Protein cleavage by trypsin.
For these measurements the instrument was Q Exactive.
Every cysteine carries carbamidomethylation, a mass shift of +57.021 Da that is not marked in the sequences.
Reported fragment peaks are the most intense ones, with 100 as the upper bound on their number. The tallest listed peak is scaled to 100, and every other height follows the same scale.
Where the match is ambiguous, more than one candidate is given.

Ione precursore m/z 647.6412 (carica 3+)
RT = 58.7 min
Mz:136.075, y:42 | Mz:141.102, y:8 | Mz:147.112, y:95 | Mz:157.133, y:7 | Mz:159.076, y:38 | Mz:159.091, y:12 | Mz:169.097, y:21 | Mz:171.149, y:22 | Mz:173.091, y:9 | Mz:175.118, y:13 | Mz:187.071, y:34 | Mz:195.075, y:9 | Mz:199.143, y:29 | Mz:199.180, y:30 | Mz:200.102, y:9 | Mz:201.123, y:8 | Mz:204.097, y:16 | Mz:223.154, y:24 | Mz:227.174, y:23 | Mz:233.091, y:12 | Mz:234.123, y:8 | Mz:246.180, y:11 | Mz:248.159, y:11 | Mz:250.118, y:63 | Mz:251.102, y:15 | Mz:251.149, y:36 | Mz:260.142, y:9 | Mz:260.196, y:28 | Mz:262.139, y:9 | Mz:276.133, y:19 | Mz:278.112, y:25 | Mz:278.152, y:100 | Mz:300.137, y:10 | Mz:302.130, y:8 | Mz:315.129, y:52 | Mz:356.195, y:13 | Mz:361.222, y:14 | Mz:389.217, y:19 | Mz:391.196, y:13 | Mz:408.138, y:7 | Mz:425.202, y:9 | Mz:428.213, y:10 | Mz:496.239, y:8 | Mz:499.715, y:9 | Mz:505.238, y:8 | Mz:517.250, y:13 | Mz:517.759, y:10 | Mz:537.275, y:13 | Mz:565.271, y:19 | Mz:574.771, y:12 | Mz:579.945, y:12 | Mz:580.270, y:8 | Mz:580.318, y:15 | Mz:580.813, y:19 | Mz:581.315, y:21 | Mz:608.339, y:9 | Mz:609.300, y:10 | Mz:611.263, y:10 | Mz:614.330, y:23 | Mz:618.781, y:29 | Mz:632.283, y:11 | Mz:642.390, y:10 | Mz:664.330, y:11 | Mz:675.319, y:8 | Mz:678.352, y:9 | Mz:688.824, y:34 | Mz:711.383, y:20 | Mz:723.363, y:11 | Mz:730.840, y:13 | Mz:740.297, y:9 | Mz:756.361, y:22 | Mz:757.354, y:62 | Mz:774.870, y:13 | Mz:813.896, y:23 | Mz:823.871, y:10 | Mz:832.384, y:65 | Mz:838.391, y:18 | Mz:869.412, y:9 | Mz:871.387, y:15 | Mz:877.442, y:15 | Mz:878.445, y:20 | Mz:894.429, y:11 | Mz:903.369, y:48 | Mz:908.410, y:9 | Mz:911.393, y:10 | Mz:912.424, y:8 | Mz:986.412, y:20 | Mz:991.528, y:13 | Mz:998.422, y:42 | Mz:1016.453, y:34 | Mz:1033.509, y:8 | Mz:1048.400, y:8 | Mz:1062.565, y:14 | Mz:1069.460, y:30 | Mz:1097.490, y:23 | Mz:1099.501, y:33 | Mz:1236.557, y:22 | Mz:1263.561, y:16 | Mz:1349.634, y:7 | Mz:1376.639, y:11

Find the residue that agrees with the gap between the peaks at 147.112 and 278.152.
The gap comes to 131.040. The residue that fits is methionine (M), residue mass 131.040.

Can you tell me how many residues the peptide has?
17 residues in total.

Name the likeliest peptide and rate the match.
- DAQLHLDDAVRGQEDMK, almost certain

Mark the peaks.
147.112  y1
159.076  a2
187.071  b2
260.142  y2-H2O
278.152  y2
315.129  b3
428.213  b4
537.275  a5
565.271  b5
574.771  y10(2+)
609.300  b11-NH3(2+)
632.283  y11(2+)
678.352  b6
688.824  y12(2+)
757.354  y13(2+)
774.870  b14(2+)
813.896  y14(2+)
823.871  b15-NH3(2+)
832.384  b15(2+)
869.412  y15-NH3(2+)
908.410  b8
1033.509  y9
1263.561  y11
1376.639  y12

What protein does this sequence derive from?
Myosin heavy chain, fast skeletal muscle-like (LOC115575703, A0A671XKX0), residues 1657 to 1673; it is shared, with other genes numbering 4.

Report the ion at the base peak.
m/z 278.152 is labelled y2, which refers to the last 2 residues (MK), charge 1+.

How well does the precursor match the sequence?
The calculated m/z comes out at 647.6425, for an error of -2.1 ppm.

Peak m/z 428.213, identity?
mz=428.213; ion=b4; description=the first 4 residues (DAQL), charge 1+